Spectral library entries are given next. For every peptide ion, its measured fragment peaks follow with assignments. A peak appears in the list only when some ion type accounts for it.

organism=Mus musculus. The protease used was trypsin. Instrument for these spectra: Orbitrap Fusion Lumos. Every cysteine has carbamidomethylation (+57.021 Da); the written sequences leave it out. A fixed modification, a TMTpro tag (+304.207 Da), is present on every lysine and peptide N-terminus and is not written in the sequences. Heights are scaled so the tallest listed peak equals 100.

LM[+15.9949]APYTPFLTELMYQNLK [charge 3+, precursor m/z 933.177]
120.080 9 F immonium
136.075 10 Y immonium
197.128 4 LT-18 internal
215.138 3 LT internal
217.133 21 PF-28 internal
228.133 3 NL internal
231.097 4 TE internal
245.128 21 PF internal
292.128 4 YQ internal
305.214 10 tag ion
326.170 3 LTE-18 internal
344.160 8 PYT-18 internal
344.181 5 LTE internal
358.212 10 PFL internal
362.170 5 PYT internal
390.302 4 a(1)
418.298 16 b(1)
451.319 46 y(1)
459.259 3 TPFL internal
501.335 6 b(2)-64
542.295 4 y(6)-17(2+)
564.403 19 y(2)
565.333 21 b(2)
572.373 14 b(3)-64
588.301 4 PFLTE internal
608.376 5 a(3)
636.370 49 b(3)
678.446 19 y(3)
733.422 6 b(4)
789.477 8 y(4)-17
806.503 11 y(4)
832.487 6 b(5)-64
868.490 6 a(5)
896.484 23 b(5)
969.561 11 y(5)
979.521 15 b(6)-18
997.532 100 b(6)
1076.573 6 b(7)-18
1100.606 6 y(6)
1223.643 4 b(8)-18
1241.654 14 b(8)
ID confidence: 0.99

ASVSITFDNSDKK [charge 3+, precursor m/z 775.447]
120.080 17 F immonium
305.213 100 tag ion
348.256 29 a(1)
376.250 63 b(1)
451.319 68 y(1)
463.282 96 b(2)
534.356 19 a(3)
562.351 52 b(3)
631.372 18 b(4)-18
649.381 53 b(4)
744.456 13 b(5)-18
762.467 21 b(5)
845.507 14 b(6)-18
863.511 23 b(6)
883.619 17 y(2)
1125.604 26 b(8)
1441.705 17 b(11)
ID confidence: 0.99

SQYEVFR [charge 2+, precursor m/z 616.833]
112.086 11 R-17 immonium
120.080 36 F immonium
136.075 51 Y immonium
158.092 22 y(1)-17
175.119 100 y(1)
305.161 26 y(2)-17
305.214 71 tag ion
322.187 16 y(2)
392.246 18 b(1)
404.229 9 y(3)-17
421.172 12 QYE internal
421.256 32 y(3)
520.305 41 b(2)
683.368 29 b(3)
784.418 8 a(4)
812.412 57 b(4)
911.479 12 b(5)
1232.658 39 precursor
ID confidence: 0.99

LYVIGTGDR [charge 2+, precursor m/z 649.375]
112.087 7 R-17 immonium
136.075 17 Y immonium
158.092 21 y(1)-17
175.118 100 y(1)
273.119 9 y(2)-17
274.102 5 TGD internal
305.214 23 tag ion
330.140 18 y(3)-17
331.124 9 GTGD internal
347.167 6 y(3)
376.223 6 YVI internal
390.303 20 a(1)
418.298 48 b(1)
431.187 6 y(4)-17
448.214 7 y(4)
488.209 22 y(5)-17
505.235 24 y(5)
553.365 6 a(2)
581.361 53 b(2)
601.292 8 y(6)-17
618.319 15 y(6)
652.433 8 a(3)
680.428 38 b(3)
717.387 14 y(7)
793.512 8 b(4)
850.532 5 b(5)
880.449 25 y(8)
ID confidence: 0.99

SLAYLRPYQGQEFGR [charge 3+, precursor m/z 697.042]
112.087 11 R-17 immonium
120.081 27 F immonium
136.075 42 Y immonium
158.092 25 y(1)-17
175.119 64 y(1)
305.214 34 tag ion
379.208 26 y(3)
392.246 14 b(1)
505.330 10 b(2)
576.367 31 b(3)
693.330 11 y(6)
739.430 17 b(4)
821.385 8 y(7)
984.452 9 y(8)
1064.483 8 y(9)-17
1081.503 100 y(9)
1220.582 25 y(10)-17
1237.613 67 y(10)
1333.657 12 y(11)-17
1496.723 15 y(12)-17
1567.758 22 y(13)-17
1581.867 13 b(11)
2089.107 51 precursor
ID confidence: 0.99

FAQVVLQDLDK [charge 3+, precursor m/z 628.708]
120.081 17 F immonium
305.214 24 tag ion
357.176 8 LQD internal
451.319 66 y(1)
452.282 14 b(1)
523.319 23 b(2)
566.346 37 y(2)
623.385 7 a(3)
651.378 100 b(3)
679.430 17 y(3)
722.451 8 a(4)
750.446 84 b(4)
794.456 21 y(4)
849.514 38 b(5)
904.504 5 y(5)-18
905.489 7 y(5)-17
922.515 7 y(5)
962.598 8 b(6)
1035.598 5 y(6)
ID confidence: 0.99